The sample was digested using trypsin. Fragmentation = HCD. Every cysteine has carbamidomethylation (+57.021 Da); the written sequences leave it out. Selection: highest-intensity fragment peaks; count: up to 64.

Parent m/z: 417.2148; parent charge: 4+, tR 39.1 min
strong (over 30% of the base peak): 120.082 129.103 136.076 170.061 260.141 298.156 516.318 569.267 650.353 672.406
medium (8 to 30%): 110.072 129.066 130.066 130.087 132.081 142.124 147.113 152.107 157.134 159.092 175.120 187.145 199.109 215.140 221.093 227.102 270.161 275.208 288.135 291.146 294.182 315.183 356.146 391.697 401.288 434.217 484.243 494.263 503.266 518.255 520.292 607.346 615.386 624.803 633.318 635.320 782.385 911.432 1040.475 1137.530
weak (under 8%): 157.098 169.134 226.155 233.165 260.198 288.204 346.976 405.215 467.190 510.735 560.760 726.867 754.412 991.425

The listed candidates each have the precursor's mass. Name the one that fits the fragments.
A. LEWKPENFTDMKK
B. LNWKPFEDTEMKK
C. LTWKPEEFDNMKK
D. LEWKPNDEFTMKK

Result: C, LTWKPEEFDNMKK. b and y ions matched in the spectrum: 3 for A, 3 for B, 13 for C and 3 for D.

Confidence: 0.99
Fragment matches:
147.11	y1
275.21	y2
520.29	y4
635.32	y5
782.39	y6
391.70	y6^2
911.43	y7
1040.48	y8
1137.53	y9
569.27	y9^2
633.32	y10^2
518.26	y12^3
215.14	b2
129.10	y1-18
130.09	y1-17
503.27	y4-17
560.76	y9-17^2
624.80	y10-17^2
434.22	b7-17^2
187.15	a2
356.15	int PEE
484.24	int KPEE
120.08	immonium F
159.09	immonium W